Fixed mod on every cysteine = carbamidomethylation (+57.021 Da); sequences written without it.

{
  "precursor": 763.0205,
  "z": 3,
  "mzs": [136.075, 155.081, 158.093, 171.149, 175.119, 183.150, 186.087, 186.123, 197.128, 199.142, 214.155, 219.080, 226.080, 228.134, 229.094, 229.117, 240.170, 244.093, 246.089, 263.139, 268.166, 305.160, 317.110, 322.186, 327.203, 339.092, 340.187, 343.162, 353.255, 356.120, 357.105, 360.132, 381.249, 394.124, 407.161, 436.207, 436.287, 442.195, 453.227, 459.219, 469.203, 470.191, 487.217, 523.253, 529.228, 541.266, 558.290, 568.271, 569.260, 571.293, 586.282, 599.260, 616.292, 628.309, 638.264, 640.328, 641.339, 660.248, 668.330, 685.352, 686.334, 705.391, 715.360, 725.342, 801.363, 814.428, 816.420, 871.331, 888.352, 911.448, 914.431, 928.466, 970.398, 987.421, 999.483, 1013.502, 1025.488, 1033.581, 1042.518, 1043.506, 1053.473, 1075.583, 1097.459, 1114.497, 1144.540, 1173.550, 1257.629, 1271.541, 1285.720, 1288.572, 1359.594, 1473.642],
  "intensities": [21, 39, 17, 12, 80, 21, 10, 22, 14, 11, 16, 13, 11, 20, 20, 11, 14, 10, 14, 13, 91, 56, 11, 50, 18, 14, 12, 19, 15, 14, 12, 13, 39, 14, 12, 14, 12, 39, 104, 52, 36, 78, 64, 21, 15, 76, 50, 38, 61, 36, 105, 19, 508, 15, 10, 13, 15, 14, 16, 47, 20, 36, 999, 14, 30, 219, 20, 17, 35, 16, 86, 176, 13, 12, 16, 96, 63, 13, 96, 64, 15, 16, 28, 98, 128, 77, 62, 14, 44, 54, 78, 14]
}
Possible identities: {"GN(+0.98)SNLVVENADMNNVVYMFR": "leaning", "GNSN(+0.98)LVVENADMNNVVYMFR": "doubtful"}
Source protein: Adenylyl cyclase-associated protein (LOC113502194, A0A7E5WFG4) | Position in protein: 401-420 | Organism: Trichoplusia ni | Measured neutral mass: 2286.040 Da
Ions assigned, taking the likeliest candidate: {"immonium Y": 136.075, "y1-NH3+": 158.093, "internal-VV-CO": 171.149, "y1+": 175.119, "internal-NA": 186.087, "internal-VV": 199.142, "internal-EN-H2O": 226.080, "internal-NL": 228.134, "internal-NN": 229.094, "internal-VE": 229.117, "internal-EN": 244.093, "internal-MN": 246.089, "internal-VY": 263.139, "y2-NH3+": 305.160, "internal-N(+0.98)SN": 317.110, "y2+": 322.186, "internal-NLV": 327.203, "internal-VEN": 343.162, "b4-H2O+": 356.120, "b4-NH3+": 357.105, "internal-MNN": 360.132, "y3-NH3+": 436.207, "y3+": 453.227, "a5+": 459.219, "b5-H2O+": 469.203, "b5-NH3+": 470.191, "b5+": 487.217, "a6+": 558.290, "b6-H2O+": 568.271, "b6-NH3+": 569.260, "b6+": 586.282, "y4-NH3+": 599.260, "y4+": 616.292, "b7-NH3+": 668.330, "b7+": 685.352, "y5+": 715.360, "y6+": 814.428, "y7-NH3+": 911.448, "y7+": 928.466, "b10+": 999.483, "y8-NH3+": 1025.488, "y8+": 1042.518, "b11-NH3+": 1097.459, "b11+": 1114.497, "y9+": 1173.550, "y10-NH3+": 1271.541, "y10+": 1288.572, "b13+": 1359.594, "b14+": 1473.642}

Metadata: Species listed for the study: Spodoptera frugiperda and Trichoplusia ni. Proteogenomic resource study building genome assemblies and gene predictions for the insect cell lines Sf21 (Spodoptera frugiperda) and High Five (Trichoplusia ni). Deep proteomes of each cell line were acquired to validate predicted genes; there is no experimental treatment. The sample: strain: High Five; material: cells; extract: tryptic peptides, high pH reversed-phase prefractionated; method: MaxQuant Andromeda peak list, HCD FTMS. Proteins were subjected to digestion with trypsin. The peak lists were processed by MaxQuant, which moves fragments of known charge to their 1+ m/z.